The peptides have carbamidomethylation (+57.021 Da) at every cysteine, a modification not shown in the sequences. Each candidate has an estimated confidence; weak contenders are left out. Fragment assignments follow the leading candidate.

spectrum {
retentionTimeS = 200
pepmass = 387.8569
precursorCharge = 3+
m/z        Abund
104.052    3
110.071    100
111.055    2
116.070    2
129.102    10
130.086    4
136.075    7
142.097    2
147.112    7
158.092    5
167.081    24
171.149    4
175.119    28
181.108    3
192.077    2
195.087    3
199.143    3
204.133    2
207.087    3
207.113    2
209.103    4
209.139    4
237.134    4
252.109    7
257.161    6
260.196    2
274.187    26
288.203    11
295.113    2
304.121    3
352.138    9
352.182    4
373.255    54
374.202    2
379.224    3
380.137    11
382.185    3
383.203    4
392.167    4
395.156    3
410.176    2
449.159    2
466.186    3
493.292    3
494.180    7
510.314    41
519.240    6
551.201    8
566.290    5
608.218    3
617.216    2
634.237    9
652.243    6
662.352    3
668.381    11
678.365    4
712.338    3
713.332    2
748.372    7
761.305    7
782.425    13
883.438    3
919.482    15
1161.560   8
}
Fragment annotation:
  104.05 imm M
  110.07 imm H
  158.09 y1-NH3
  171.15 internal-VV-CO
  175.12 y1
  199.14 internal-VV
  209.14 internal-HV-CO
  237.13 internal-HV
  252.11 internal-HN
  257.16 y2-NH3
  274.19 y2
  352.14 a3
  373.26 y3
  380.14 b3
  382.19 precursor-NH3³⁺
  383.20 y7-NH3²⁺
  395.16 b7²⁺
  410.18 internal-HNGT
  466.19 a4
  493.29 y4-NH3
  494.18 b4
  510.31 y4
  551.20 b5
  634.24 b6-H2O
  652.24 b6
  668.38 y6
  782.43 y7
  919.48 y8
  1161.56 precursor
Top candidate: (pyro)-QMHNGTHVVR
Est. probability: 0.99
Elemental formula: C48H76N18O14S; Calculated mass: 1160.5509 Da; Residues whose order the peaks leave open: Q1-M2

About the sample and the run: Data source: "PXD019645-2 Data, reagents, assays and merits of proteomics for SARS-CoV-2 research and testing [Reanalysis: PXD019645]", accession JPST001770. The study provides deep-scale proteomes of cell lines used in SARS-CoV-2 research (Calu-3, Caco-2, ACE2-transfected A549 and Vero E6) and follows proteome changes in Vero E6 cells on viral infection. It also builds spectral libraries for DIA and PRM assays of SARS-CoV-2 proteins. The digestion used trypsin. Spectra from Orbitrap Fusion Lumos.